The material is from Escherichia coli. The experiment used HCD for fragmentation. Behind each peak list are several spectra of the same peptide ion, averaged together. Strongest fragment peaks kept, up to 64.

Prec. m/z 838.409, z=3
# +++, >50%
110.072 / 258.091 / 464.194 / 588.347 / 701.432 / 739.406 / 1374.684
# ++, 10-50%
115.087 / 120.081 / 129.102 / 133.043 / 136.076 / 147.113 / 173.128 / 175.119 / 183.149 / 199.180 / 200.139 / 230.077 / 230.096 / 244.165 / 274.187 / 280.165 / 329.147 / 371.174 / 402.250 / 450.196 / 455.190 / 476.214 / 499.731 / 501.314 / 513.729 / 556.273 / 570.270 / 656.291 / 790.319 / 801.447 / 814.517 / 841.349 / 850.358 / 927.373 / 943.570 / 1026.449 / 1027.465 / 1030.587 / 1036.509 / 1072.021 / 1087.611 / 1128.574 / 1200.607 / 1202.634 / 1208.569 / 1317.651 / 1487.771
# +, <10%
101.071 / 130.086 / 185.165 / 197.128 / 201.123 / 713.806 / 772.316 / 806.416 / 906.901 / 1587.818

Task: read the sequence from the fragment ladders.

Precursor neutral mass is 2512.205 Da (m/z 838.409, charge state 3+).

Reading from the C-terminal end, the y series starts at water plus a proton (19.018):
y1 175.119: +156.101 = R
y2 274.187: +99.068 = V
y3 402.250: +128.063 = Q
y4 501.314: +99.064 = V
y5 588.347: +87.033 = S
y6 701.432: +113.085 = L/I
y7 814.517: +113.085 = L/I
y9 1030.587: +216.070 = tentatively D + T, or E + S, order unknown
y10 1087.611: +57.024 = G
y11 1202.634: +115.023 = D
y12 1317.651: +115.017 = D
y13 1374.684: +57.033 = G
y14 1487.771: +113.087 = L/I
Spacing between the final y ion and MH+: 1025.44 = a stretch that the mass alone does not identify

b ladder (N-terminus first), start = proton (1.007):
b2 258.091: +257.084 = tentatively E + Q, order unknown
b3 371.174: +113.083 = L/I
b 790.319: +419.145 = a stretch that the mass alone does not identify
b 927.373: +137.054 = H
b 1026.449: +99.076 = V

Reading, N- to C-terminus: [gap 257.084]L[gap 419.145]HVLGDDG[gap 216.070]LLSVQVR (unresolved stretches are given as masses). Any L could be I.

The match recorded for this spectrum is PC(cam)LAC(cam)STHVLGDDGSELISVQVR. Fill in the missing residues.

257.084: PC(cam), 257.083 by calculation
419.145: AC(cam)ST, 419.147 by calculation
216.070: SE, 216.075 by calculation
Calculated mass 2512.205 Da; observed 2512.205 Da.

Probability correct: 99%
Explained peaks: 175.119 y1, 274.187 y2, 402.250 y3, 501.314 y4, 588.347 y5, 701.432 y6, 814.517 y7, 1030.587 y9, 1087.611 y10, 1202.634 y11, 1317.651 y12, 1374.684 y13, 1487.771 y14, 1036.509 y19^2, 1072.021 y20^2, 1128.574 y21^2, 1208.569 y22^2, 258.091 b2, 371.174 b3, 790.319 b7, 927.373 b8, 464.194 b8^2, 1026.449 b9, 513.729 b9^2, 570.270 b10^2, 656.291 b12^2, 713.806 b13^2, 850.358 b16^2, 906.901 b17^2, 772.316 b7-18, 455.190 b8-18^2, 841.349 b16-18^2, 230.096 a2, 173.128 internal-IS-28, 201.123 internal-IS, 101.071 Q immonium, 110.072 H immonium, 133.043 C(cam) immonium, 1027.465 b9 iso1